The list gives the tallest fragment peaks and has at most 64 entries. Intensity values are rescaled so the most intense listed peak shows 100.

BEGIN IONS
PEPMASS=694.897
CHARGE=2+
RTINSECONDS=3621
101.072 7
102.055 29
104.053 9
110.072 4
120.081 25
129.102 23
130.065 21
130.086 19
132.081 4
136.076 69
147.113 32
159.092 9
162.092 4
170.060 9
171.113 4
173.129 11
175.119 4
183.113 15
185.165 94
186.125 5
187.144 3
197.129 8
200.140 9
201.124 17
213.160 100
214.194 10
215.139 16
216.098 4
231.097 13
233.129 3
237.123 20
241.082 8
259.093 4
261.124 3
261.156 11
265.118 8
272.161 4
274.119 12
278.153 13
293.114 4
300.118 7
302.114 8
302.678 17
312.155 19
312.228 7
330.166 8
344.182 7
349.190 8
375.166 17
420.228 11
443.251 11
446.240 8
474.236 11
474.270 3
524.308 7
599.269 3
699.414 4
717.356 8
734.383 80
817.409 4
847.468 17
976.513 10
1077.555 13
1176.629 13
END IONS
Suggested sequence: IVVTEIPYNVNK (low); alternatively IVVTELPYNVNK (low)
Mass alone cannot separate the I and L versions.
Measured neutral mass: 1387.779 Da
Fragment ions, assuming the first: y1 (147.113), y2 (261.156), y4 (474.270), y6 (734.383), y7 (847.468), y8 (976.513), y9 (1077.555), y10 (1176.629), b2 (213.160), b3 (312.228), y1-H2O (129.102), y1-NH3 (130.086), y6-NH3 (717.356), b5-H2O (524.308), a2 (185.165), internal-VT-CO (173.129), internal-VT-H2O (183.113), internal-VT (201.124), internal-TE (231.097), internal-PY-CO (233.129), internal-PY (261.124), internal-VTE-H2O (312.155), internal-VTE (330.166), internal-TEI (344.182), internal-PYN (375.166), internal-VTEI (443.251), internal-PYNV (474.236), immonium E (102.055), immonium Y (136.076)

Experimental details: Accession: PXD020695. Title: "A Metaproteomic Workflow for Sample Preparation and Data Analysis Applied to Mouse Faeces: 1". Methodological study of metaproteomics on mouse faeces, assessing sample preparation (with or without low speed centrifugation to remove debris) and data analysis strategies such as metagenome-derived versus single-organism databases and one- versus two-step searches. Metaproteome results are compared with metagenome taxonomy and function. Faecal microbial cells extracted in phosphate/Tween buffer, SDS lysis with bead beating, acetone/methanol precipitation, LysC/trypsin digestion, C18 StageTips; EASY-nLC 1200 with 20 cm C18 column, 113 min gradient, Q Exactive HF top-12 DDA with HCD. Sample conditions: organism: mouse gut metagenome; material: faeces. Digestion protease: trypsin. Run on Q Exactive HF, fragmented with HCD.